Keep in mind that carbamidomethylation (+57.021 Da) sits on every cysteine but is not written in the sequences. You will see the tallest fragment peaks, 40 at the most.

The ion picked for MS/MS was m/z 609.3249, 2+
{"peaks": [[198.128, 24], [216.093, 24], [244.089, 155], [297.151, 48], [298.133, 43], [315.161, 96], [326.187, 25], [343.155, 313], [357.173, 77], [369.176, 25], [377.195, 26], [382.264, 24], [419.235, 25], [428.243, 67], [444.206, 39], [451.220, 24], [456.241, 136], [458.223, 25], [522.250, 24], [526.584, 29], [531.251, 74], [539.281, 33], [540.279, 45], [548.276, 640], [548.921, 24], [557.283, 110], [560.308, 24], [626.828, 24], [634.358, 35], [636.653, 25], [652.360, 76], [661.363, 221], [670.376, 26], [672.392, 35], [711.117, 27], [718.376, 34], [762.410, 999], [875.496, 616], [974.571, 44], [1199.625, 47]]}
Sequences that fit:
1. GGEVITIPRFE (confident)
Elemental formula: C55H88N14O17 | Explained intensity: 79% | Cleavages seen: 6 of 10 | Neutral mass: 1216.635 Da
Fragment assignments: 762.410 = y6, 548.276 = y4, 875.496 = y7, 343.155 = b4, 661.363 = y5, 244.089 = b3, 456.241 = b5, 557.283 = b6, 652.360 = b7-H2O, 531.251 = y4-NH3, 974.571 = y8, 539.281 = b6-H2O, 670.376 = b7, 216.093 = a3, 451.220 = y3

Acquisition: Digested with trypsin.